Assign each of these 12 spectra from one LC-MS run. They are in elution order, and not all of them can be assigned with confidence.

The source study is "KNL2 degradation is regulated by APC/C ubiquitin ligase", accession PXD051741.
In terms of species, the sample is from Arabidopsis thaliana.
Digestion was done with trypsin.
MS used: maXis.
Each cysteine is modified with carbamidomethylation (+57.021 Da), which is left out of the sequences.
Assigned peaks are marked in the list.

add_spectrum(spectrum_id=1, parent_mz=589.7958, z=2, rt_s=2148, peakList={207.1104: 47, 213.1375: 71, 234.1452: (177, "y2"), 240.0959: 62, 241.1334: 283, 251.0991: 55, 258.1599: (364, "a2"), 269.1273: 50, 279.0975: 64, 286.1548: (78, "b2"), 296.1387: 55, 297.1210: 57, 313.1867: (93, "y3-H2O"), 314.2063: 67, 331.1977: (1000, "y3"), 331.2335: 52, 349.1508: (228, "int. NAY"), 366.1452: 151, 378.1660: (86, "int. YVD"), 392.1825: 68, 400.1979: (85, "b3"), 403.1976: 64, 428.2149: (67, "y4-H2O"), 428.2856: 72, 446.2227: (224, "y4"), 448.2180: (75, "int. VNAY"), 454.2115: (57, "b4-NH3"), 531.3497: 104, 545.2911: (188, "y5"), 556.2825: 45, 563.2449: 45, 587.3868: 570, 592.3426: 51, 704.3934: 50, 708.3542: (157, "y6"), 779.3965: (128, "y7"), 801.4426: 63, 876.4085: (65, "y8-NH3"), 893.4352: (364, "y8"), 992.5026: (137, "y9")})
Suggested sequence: WVNAYVDPSK (0.99)
PTMs: none; Formula: C55H79N13O16; Precursor mass error: +0.2 ppm

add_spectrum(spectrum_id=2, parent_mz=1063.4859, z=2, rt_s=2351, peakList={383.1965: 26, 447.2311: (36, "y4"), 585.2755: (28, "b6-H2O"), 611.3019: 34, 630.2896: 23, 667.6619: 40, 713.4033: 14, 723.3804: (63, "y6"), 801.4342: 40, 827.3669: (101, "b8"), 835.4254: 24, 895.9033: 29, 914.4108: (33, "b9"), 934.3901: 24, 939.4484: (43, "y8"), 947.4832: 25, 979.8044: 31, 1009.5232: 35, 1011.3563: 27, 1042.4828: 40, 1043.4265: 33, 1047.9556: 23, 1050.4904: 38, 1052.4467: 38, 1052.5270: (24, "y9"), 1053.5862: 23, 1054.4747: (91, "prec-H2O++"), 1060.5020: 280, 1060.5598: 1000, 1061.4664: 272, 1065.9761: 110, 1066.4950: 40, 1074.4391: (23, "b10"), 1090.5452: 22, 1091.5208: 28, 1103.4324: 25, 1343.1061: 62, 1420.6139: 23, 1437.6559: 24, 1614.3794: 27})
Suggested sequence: AGMITESHSCLSELYSGQR (0.90)
PTMs: only the fixed ones; Formula: C87H140N26O32S2; Precursor mass error: +0.2 ppm

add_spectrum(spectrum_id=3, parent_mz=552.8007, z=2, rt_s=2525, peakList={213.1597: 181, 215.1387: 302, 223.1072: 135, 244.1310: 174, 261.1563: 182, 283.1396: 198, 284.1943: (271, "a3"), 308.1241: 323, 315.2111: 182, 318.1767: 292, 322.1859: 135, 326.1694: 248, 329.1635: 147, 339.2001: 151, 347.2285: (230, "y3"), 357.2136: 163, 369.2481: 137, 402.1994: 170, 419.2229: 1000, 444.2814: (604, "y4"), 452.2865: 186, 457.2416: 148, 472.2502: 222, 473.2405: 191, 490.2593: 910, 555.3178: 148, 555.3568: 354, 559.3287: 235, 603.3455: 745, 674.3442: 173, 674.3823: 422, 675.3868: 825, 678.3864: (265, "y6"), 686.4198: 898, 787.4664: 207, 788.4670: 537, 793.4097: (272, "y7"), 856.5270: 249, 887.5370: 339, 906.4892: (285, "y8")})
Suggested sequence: TPLDSFPTVK (0.99)
PTMs: none; Formula: C51H81N11O16; Precursor mass error: +0.5 ppm

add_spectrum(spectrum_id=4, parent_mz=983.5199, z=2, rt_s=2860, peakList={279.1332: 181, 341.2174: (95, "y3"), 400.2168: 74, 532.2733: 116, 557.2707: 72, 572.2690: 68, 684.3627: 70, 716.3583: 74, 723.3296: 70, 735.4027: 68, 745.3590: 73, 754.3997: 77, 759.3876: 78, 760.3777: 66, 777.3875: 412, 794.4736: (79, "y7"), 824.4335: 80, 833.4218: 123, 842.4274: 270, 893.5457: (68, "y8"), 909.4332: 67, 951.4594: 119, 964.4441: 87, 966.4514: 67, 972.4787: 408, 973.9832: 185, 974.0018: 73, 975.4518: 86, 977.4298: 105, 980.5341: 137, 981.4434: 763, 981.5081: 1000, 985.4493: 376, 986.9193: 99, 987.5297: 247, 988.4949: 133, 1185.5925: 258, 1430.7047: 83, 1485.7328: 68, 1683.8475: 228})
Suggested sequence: GVESEIESEIVKPVEPPK (0.60)

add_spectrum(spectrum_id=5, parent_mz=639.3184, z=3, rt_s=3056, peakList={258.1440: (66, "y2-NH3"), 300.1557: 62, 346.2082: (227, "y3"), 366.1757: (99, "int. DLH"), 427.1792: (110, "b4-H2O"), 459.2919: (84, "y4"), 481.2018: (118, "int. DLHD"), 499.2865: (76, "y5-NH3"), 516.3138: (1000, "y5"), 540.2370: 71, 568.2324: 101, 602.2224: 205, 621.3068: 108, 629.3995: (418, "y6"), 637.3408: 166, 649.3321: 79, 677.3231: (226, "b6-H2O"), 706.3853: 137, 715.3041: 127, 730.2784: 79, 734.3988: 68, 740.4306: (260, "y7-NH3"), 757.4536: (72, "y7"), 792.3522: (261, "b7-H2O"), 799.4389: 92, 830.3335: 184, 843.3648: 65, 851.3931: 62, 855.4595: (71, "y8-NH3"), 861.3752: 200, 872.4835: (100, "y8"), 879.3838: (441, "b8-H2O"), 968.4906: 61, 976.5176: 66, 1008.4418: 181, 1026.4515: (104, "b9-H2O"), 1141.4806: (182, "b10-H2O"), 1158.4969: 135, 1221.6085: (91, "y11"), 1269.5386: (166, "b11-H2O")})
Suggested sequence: ESIDLHDSFDQIGLAQK (0.90)
PTMs: none; Formula: C83H130N22O30; Precursor mass error: +0.5 ppm

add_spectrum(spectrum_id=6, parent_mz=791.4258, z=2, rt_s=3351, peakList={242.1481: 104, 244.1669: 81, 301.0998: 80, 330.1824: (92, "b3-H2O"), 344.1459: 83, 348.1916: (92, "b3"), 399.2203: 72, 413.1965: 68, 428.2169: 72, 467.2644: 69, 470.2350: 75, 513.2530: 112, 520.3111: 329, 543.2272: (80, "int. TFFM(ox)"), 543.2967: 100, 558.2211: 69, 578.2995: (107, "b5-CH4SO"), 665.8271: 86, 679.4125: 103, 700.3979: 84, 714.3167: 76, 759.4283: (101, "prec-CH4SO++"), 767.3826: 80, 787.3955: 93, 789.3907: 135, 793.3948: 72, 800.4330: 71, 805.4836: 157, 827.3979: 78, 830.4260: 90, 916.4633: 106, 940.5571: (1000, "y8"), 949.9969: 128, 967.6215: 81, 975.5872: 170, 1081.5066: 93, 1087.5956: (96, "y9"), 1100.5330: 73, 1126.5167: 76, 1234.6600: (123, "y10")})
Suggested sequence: VTFFM(ox)PQLVQSLR (0.90)
PTMs: oxidation on M5; Formula: C73H116N18O19S; Precursor mass error: -0.9 ppm

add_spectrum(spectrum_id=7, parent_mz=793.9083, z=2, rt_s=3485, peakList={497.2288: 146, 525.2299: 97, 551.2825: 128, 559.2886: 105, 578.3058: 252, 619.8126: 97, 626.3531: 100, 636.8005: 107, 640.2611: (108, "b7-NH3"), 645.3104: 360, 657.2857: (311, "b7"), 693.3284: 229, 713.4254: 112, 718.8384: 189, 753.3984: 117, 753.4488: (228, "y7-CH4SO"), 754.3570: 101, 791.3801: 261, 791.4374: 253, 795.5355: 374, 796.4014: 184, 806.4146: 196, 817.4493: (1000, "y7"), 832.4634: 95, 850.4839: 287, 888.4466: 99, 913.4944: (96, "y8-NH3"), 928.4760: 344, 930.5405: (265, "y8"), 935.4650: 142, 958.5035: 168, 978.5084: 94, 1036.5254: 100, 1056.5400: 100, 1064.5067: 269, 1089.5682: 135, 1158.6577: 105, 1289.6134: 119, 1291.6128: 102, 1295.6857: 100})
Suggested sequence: DAGADNLIPM(ox)ELALK (0.60)
Apparently also in the isolation window: ISPSLQSEVFPQEELDQFQR, 3+, precursor 793.06. Ions: y4 578.3058, b6 626.3531, y5 693.3284, y6 806.4146, y8 1064.5067, y10 1289.6134

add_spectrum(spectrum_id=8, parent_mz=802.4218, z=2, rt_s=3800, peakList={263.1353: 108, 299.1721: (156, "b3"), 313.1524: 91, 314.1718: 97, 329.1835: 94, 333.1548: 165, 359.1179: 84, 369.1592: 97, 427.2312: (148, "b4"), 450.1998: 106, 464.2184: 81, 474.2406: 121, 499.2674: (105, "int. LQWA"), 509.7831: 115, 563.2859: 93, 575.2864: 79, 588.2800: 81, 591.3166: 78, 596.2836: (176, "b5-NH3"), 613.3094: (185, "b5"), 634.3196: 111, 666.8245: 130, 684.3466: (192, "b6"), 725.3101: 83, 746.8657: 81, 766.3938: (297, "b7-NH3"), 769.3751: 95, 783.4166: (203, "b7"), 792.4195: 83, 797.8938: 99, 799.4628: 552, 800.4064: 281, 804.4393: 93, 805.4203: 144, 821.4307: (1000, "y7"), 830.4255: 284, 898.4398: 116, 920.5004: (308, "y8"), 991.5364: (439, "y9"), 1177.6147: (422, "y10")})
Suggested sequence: ANLQWAVPAFSFPR (0.90)
PTMs: none; Formula: C77H110N20O18; Precursor mass error: -1.0 ppm

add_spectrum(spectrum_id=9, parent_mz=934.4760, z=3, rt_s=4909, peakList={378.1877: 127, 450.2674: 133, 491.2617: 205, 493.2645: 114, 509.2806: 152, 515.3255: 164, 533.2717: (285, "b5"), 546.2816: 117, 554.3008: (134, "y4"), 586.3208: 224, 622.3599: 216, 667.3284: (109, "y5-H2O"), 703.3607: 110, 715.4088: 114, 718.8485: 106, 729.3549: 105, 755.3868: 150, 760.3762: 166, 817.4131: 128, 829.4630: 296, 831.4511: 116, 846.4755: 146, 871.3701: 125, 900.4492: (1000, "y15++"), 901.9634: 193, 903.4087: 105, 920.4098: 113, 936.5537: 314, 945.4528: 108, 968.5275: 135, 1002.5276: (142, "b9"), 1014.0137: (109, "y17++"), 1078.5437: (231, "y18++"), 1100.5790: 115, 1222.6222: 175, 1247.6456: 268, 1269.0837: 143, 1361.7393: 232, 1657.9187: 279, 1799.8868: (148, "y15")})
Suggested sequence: SGLQFIENIPDDEALFTLIMEIHR (0.60)

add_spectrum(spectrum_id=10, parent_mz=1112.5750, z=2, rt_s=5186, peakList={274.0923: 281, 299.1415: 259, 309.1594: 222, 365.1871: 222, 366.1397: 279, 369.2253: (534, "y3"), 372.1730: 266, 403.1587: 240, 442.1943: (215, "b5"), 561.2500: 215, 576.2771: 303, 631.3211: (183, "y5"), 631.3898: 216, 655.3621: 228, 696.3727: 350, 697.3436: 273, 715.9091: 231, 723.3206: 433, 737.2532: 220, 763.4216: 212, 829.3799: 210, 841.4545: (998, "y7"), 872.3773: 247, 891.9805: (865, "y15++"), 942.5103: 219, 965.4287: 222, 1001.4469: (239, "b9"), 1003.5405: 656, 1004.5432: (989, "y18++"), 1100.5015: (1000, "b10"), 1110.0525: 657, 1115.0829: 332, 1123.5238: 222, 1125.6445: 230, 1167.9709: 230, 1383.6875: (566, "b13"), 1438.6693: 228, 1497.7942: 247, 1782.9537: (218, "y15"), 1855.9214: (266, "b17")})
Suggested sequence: ESPGAPWEFVGLLPLFDPPR (0.90)
PTMs: none; Formula: C107H154N24O28; Precursor mass error: -0.4 ppm

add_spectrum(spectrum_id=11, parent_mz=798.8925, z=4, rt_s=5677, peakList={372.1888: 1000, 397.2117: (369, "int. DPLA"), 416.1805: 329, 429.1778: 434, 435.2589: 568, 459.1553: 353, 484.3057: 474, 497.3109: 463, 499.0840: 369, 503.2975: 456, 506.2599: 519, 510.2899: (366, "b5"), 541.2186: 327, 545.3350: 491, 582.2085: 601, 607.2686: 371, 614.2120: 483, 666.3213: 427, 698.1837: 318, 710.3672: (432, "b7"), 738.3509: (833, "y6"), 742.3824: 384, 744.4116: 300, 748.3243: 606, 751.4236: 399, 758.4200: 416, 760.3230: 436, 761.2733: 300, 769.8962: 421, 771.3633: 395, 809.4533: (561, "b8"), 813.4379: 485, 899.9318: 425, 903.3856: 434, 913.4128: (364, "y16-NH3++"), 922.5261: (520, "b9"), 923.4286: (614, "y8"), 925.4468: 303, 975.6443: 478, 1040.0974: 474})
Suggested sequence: LDPLAEAVLLSDLDQDTVDFVANFDNSQK (0.60)

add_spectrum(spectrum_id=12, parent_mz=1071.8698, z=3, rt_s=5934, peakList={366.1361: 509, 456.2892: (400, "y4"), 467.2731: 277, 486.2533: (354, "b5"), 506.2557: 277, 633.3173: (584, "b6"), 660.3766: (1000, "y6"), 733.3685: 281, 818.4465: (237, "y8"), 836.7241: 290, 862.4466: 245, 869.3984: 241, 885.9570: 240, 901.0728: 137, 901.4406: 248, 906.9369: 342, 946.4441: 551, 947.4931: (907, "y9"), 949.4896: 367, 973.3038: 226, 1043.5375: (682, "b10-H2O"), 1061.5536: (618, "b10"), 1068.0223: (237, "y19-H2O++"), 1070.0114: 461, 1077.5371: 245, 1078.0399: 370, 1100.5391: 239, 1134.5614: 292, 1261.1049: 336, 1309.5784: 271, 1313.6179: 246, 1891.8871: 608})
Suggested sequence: TVVDAFLDSLPLMFQDNFNVESAFGPALR (0.90)
PTMs: none; Formula: C147H221N35O44S; Precursor mass error: +0.7 ppm